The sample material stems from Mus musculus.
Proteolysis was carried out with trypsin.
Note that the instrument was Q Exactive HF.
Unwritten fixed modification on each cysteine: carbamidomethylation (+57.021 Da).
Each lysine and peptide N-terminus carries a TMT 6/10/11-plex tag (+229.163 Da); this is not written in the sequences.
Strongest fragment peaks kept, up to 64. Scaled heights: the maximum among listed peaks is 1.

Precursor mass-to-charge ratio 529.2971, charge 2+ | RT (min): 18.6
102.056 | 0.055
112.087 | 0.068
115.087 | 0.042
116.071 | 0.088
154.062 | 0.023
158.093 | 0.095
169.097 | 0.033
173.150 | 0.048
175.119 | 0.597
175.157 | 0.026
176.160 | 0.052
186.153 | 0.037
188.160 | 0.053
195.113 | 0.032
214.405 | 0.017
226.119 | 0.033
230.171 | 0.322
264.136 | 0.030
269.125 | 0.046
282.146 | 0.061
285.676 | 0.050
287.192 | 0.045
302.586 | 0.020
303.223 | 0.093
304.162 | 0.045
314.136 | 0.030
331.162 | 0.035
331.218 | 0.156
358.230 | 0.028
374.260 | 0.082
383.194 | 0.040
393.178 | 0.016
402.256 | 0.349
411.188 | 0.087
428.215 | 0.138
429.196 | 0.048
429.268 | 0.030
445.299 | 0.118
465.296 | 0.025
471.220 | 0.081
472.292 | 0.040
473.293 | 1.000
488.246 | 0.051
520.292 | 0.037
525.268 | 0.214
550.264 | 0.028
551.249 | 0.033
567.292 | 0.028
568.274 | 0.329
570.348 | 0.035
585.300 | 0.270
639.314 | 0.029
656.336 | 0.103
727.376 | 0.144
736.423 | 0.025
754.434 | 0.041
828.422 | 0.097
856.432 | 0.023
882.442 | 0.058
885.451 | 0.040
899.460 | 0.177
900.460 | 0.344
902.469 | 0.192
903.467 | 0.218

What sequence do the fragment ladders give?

The neutral mass is 1056.580 Da for the 2+ precursor at m/z 529.2971.

y series | from C-terminus | start H2O + H+ (19.018):
y1 175.119: +156.101 = R
y2 304.162: +129.043 = E
y4 488.246: +184.084 = possibly P + S (order not shown)
y5 585.300: +97.054 = P
y6 656.336: +71.036 = A
y7 727.376: +71.040 = A
Whole peptide (MH+) minus the last y ion: 330.21 = T with the terminal +229.16

b ladder from the N-terminus, baseline proton = 1.007:
b1 331.218: +330.211 = T with the terminal +229.16
b2 402.256: +71.038 = A
b3 473.293: +71.037 = A
b4 570.348: +97.055 = P
b6 754.434: +184.086 = possibly P + S (order not shown)
The last b ion falls 285.14 short of MH+ minus water, which corresponds to possibly E + R, or V + W (order not shown)

Reading, N- to C-terminus: TAAP[gap 184.086]ER (unresolved stretches are given as masses).

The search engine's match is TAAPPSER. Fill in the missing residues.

The gap of 184.086 is PS, calculated 184.085.
Its calculated mass is 1056.577 Da, and the precursor gives 1056.580.

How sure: 99%
Annotated peaks:
  102.056 imm. E
  112.087 imm. R-NH3
  158.093 y1-NH3
  169.097 int AP
  175.119 y1
  195.113 int PP
  230.171 intact tag
  264.136 int PPS-H2O
  282.146 int PPS
  303.223 a1
  304.162 y2
  314.136 int PSE
  331.218 b1
  374.260 a2
  402.256 b2
  411.188 int PPSE
  445.299 a3
  471.220 y4-NH3
  473.293 b3
  488.246 y4
  520.292 parent-H2O^2
  567.292 y5-H2O
  568.274 y5-NH3
  570.348 b4
  585.300 y5
  639.314 y6-NH3
  656.336 y6
  727.376 y7
  736.423 b6-H2O
  754.434 b6